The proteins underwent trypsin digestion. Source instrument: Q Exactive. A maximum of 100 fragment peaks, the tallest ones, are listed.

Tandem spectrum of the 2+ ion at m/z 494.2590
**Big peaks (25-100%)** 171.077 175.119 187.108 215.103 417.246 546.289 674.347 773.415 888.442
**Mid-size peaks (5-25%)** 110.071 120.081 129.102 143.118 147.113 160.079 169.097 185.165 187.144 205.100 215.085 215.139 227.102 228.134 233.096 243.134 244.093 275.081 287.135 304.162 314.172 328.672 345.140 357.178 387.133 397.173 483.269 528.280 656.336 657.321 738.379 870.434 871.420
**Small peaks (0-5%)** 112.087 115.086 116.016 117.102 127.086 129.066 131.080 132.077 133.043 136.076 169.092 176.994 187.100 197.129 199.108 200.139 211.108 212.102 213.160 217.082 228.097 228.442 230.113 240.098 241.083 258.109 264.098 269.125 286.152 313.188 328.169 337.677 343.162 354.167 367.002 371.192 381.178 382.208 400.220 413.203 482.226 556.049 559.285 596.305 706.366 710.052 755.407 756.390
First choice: VDVQELER, 0.99
Molecular formula: C41H70N12O16; Calculated mass: 986.5033 Da
Fragment assignments: [(773.415, "y6"), (888.442, "y7"), (674.347, "y5"), (546.289, "y4"), (215.103, "b2"), (187.108, "a2"), (175.119, "y1"), (417.246, "y3"), (657.321, "y5-NH3"), (656.336, "y5-H2O"), (228.134, "internal VQ"), (215.139, "internal EL-CO"), (871.420, "y7-NH3"), (304.162, "y2"), (528.280, "y4-H2O"), (328.672, "y5-H2O²⁺"), (870.434, "y7-H2O"), (287.135, "y2-NH3"), (243.134, "internal EL"), (357.178, "internal VQE"), (314.172, "b3"), (258.109, "internal QE"), (400.220, "y3-NH3"), (343.162, "internal DVQ"), (200.139, "internal VQ-CO"), (756.390, "y6-NH3"), (286.152, "y2-H2O"), (755.407, "y6-H2O"), (337.677, "y5²⁺"), (112.087, "Imm-R-NH3"), (230.113, "internal QE-CO"), (240.098, "internal QE-H2O"), (371.192, "internal QEL")]